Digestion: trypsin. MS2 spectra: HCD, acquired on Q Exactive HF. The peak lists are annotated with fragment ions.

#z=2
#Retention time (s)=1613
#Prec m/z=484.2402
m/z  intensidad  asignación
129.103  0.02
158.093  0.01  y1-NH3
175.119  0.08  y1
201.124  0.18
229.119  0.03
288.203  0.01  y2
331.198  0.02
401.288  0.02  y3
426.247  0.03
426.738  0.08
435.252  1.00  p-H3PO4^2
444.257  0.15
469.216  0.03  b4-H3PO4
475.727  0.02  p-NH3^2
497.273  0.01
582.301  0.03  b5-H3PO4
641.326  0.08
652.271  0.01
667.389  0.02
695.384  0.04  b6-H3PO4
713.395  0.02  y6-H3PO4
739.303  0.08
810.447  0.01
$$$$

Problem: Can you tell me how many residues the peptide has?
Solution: Peptide length = 7 residues.

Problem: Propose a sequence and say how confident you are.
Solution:
#1 RENS(ph)LLR [0.99]

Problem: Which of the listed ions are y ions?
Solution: y1, y2 and y3.

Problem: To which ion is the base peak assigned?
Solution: m/z 435.252, ion p-H3PO4^2, the whole peptide after loss of phosphoric acid.

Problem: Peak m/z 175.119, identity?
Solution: Assignment for m/z 175.119: y1, i.e. the last residue (R), charge 1+.

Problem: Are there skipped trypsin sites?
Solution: n = 1; after R1.